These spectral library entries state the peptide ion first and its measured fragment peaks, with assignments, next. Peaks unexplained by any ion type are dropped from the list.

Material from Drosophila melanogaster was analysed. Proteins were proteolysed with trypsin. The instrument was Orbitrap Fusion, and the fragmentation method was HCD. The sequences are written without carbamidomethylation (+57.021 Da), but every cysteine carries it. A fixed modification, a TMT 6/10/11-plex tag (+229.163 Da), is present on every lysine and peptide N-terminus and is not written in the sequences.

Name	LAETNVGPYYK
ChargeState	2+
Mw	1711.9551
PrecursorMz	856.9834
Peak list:
m/z 230.170 (I 100) "tag ion", m/z 758.423 (I 41) "b5", m/z 343.254 (I 36) "b1", m/z 376.276 (I 32) "y1", m/z 799.454 (I 30) "y4", m/z 543.333 (I 29) "b3", m/z 414.290 (I 27) "b2", m/z 914.513 (I 22) "b7", m/z 315.259 (I 21) "a1", m/z 539.340 (I 18) "y2",
m/z 644.385 (I 18) "b4", m/z 955.539 (I 11) "y6", m/z 848.472 (I 11) "p-NH3^2+", m/z 1069.589 (I 11) "y7"
END
Certainty: 99%

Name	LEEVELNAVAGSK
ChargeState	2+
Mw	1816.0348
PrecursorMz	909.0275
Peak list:
m/z 829.450 (I 100) "b5", m/z 230.169 (I 97) "tag ion", m/z 601.340 (I 87) "b3", m/z 591.366 (I 67) "y4", m/z 1127.614 (I 60) "b8", m/z 1056.577 (I 58) "b7", m/z 700.408 (I 50) "b4", m/z 520.329 (I 50) "y3", m/z 942.534 (I 45) "b6", m/z 472.297 (I 43) "b2",
m/z 875.514 (I 36) "y7", m/z 1226.682 (I 32) "b9", m/z 690.435 (I 31) "y5", m/z 343.253 (I 28) "b1", m/z 761.472 (I 28) "y6", m/z 988.599 (I 26) "y8", m/z 573.344 (I 26) "a3", m/z 376.275 (I 25) "y1", m/z 1117.641 (I 24) "y9", m/z 315.258 (I 20) "a1",
m/z 463.308 (I 20) "y2", m/z 801.455 (I 17) "a5", m/z 672.413 (I 16) "a4", m/z 1297.719 (I 15) "b10", m/z 1474.794 (I 14) "y12", m/z 1216.709 (I 13) "y10", m/z 900.512 (I 13) "p-NH3^2+", m/z 444.302 (I 11) "a2", m/z 1345.751 (I 11) "y11", m/z 900.019 (I 10) "p-H2O^2+",
m/z 1099.624 (I 10) "y9-H2O", m/z 1028.582 (I 9) "a7", m/z 914.539 (I 8) "a6"
END
Certainty: 99%

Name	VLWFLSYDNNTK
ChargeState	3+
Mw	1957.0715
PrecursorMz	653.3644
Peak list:
m/z 136.076 (I 100) "Imm-Y", m/z 120.081 (I 92) "Imm-F", m/z 376.277 (I 90) "y1", m/z 230.170 (I 75) "tag ion", m/z 628.401 (I 64) "b3", m/z 442.322 (I 63) "b2", m/z 775.471 (I 60) "b4", m/z 329.239 (I 60) "b1", m/z 591.367 (I 41) "y3", m/z 705.411 (I 38) "y4",
m/z 301.244 (I 38) "a1"
END
Certainty: 99%

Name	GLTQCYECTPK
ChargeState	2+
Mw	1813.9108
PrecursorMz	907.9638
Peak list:
m/z 473.328 (I 100) "y2", m/z 230.170 (I 98) "tag ion", m/z 1081.517 (I 41) "b7", m/z 400.275 (I 39) "b2", m/z 789.411 (I 32) "b5", m/z 629.380 (I 28) "b4", m/z 376.276 (I 23) "y1", m/z 1241.554 (I 23) "b8", m/z 761.417 (I 20) "a5", m/z 1342.593 (I 19) "b9",
m/z 1213.552 (I 18) "a8", m/z 287.191 (I 18) "b1", m/z 501.323 (I 18) "b3", m/z 574.376 (I 17) "y3", m/z 1314.599 (I 17) "y8", m/z 372.280 (I 17) "a2", m/z 734.408 (I 16) "y4", m/z 952.476 (I 16) "b6", m/z 863.447 (I 13) "y5", m/z 1053.525 (I 13) "a7",
m/z 924.481 (I 13) "a6", m/z 1186.537 (I 12) "y7", m/z 1026.514 (I 12) "y6", m/z 1415.646 (I 8) "y9", m/z 898.954 (I 8) "p-H2O^2+", m/z 601.391 (I 8) "a4", m/z 453.143 (I 8) "int. CYE"
END
Certainty: 99%

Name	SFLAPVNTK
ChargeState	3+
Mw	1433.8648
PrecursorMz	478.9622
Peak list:
m/z 648.391 (I 100) "b4", m/z 577.354 (I 91) "b3", m/z 464.270 (I 60) "b2", m/z 591.366 (I 55) "y3", m/z 169.133 (I 41) "int. PV-CO", m/z 376.275 (I 31) "y1", m/z 230.170 (I 29) "tag ion", m/z 477.323 (I 27) "y2", m/z 549.360 (I 19) "a3", m/z 574.338 (I 19) "y3-NH3",
m/z 317.202 (I 18) "b1", m/z 436.275 (I 14) "a2", m/z 690.434 (I 11) "y4", m/z 573.355 (I 10) "y3-H2O", m/z 197.128 (I 10) "int. PV", m/z 620.397 (I 10) "a4", m/z 673.408 (I 7) "y4-NH3", m/z 120.081 (I 5) "Imm-F", m/z 287.181 (I 4) "y3-H2O^2+", m/z 169.097 (I 4) "int. AP",
m/z 787.485 (I 4) "y5", m/z 311.170 (I 3) "int. PVN", m/z 459.312 (I 3) "y2-H2O", m/z 770.457 (I 3) "y5-NH3", m/z 345.722 (I 2) "y4^2+", m/z 289.208 (I 2) "a1", m/z 769.475 (I 2) "y5-H2O"
END
Certainty: 99%